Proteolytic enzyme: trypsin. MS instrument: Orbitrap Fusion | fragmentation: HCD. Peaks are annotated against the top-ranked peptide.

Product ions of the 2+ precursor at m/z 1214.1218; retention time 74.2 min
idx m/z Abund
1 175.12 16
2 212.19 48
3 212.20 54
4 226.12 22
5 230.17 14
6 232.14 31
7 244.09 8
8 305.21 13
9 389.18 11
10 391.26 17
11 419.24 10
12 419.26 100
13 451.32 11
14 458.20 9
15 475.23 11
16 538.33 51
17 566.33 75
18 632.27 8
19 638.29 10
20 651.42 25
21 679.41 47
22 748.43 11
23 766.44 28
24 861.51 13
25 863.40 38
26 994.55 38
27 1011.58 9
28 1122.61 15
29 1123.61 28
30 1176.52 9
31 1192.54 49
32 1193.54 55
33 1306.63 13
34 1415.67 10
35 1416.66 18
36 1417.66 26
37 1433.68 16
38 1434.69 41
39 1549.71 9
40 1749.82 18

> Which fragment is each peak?
175.12 y1, 226.12 int PQ, 232.14 y2, 244.09 int DQ, 305.21 intact tag, 389.18 int PQY, 391.26 a1, 419.26 b1, 458.20 y4-NH3, 475.23 y4, 538.33 a2, 566.33 b2, 632.27 int PQYNE, 638.29 y5, 651.42 a3, 679.41 b3, 748.43 b4-H2O, 766.44 b4, 861.51 b5-H2O, 863.40 y7, 994.55 b6, 1122.61 b7, 1192.54 y10, 1193.54 y10 iso1, 1415.67 y12-H2O, 1416.66 y12-NH3, 1417.66 y12-NH3 iso1, 1433.68 y12

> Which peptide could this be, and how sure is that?
[TMTpro]-NFISLDQLPMTPQYNEGR (confidence 0.99)